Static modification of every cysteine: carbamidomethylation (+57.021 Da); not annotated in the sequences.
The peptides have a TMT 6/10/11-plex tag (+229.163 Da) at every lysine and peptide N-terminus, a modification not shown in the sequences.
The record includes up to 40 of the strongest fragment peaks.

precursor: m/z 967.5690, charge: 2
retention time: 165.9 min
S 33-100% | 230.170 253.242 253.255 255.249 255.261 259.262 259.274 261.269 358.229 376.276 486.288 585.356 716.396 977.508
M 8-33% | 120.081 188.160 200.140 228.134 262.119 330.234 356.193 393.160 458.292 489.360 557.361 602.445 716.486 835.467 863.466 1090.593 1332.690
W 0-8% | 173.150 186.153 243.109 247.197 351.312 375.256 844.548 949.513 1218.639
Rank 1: QQVMFNLQNLIK (confident)
PTMs: only the fixed ones; Intensity explained: 54%; Cleavages seen: 11 of 11; From protein: Aldehyde dehydrogenase domain-containing protein (MGAL_10B070901, A0A8B6EUV2); Residues: 94-105; Neutral mass: 1933.123 Da
Peak identities: 376.276 -> y1 | 489.360 -> y2 | 602.445 -> y3 | 716.486 -> y4 | 844.548 -> y5 | 358.229 -> b1 | 486.288 -> b2 | 585.356 -> b3 | 716.396 -> b4 | 863.466 -> b5 | 977.508 -> b6 | 1090.593 -> b7 | 1332.690 -> b9 | 330.234 -> a1 | 458.292 -> a2 | 557.361 -> a3 | 835.467 -> a5 | 949.513 -> a6 | 200.140 -> int. QV-CO | 228.134 -> int. QV | 243.109 -> int. QN | 262.119 -> int. FN | 356.193 -> int. NLQ | 393.160 -> int. MFN | 120.081 -> imm F | 230.170 -> cleaved tag

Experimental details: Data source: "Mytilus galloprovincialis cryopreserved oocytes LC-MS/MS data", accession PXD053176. Source organism: Mytilus galloprovincialis. Sample conditions: material: oocytes; multiplexed conditions: seawater control, DMSO 1.5 M, ethylene glycol 1.5 M, each cryoprotectant with flash freezing or monitored slow freezing; fraction: 8. Digest: trypsin. Mass spectrometer used: LTQ Orbitrap Elite.